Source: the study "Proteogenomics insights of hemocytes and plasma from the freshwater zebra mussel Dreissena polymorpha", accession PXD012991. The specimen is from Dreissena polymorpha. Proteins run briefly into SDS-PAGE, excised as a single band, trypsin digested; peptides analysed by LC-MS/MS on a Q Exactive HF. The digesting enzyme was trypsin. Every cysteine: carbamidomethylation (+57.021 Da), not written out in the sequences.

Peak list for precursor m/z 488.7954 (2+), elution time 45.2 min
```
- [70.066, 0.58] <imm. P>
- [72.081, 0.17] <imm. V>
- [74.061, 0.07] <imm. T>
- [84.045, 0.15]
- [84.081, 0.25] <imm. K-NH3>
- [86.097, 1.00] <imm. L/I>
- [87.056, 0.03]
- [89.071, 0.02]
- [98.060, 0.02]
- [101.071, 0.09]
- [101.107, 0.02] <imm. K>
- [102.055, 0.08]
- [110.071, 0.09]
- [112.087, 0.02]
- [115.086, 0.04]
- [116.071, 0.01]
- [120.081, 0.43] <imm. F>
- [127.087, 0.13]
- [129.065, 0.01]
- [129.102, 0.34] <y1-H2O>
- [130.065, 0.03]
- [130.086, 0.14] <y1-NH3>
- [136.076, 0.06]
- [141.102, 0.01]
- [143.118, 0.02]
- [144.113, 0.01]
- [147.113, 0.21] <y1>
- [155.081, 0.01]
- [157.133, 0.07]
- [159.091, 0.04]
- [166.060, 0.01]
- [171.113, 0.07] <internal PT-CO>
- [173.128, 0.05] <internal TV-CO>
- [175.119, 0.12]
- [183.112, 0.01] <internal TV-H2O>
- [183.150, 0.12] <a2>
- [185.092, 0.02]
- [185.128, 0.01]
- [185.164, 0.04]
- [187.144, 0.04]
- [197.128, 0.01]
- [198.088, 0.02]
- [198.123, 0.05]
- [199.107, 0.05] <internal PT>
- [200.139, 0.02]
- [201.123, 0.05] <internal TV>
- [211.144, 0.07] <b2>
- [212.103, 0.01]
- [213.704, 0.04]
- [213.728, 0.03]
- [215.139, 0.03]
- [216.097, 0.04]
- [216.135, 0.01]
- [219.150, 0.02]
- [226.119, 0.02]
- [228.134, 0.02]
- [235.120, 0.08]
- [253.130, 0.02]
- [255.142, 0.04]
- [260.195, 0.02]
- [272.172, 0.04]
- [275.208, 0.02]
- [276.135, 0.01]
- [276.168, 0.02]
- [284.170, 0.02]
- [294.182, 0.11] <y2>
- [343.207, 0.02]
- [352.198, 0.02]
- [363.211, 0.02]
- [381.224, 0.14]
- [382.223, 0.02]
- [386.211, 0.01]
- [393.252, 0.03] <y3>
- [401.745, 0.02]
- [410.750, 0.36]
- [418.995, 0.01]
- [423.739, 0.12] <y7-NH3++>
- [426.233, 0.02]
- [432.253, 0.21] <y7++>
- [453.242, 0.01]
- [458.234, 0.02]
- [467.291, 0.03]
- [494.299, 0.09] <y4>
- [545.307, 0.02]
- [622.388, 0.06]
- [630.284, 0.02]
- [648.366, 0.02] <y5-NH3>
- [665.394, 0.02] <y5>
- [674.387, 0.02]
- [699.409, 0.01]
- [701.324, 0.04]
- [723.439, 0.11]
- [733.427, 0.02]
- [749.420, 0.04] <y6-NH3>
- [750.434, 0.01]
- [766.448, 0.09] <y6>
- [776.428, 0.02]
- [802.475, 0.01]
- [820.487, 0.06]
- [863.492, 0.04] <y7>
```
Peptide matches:
- LPTK(+43.01)TVFK (0.65)
- (+43.01)-LPTKTVFK (0.20)
The fragments leave the site open.
Source protein: CUB domain-containing protein (DPMN_170923, A0A9D4E0A6)
Organism: Dreissena polymorpha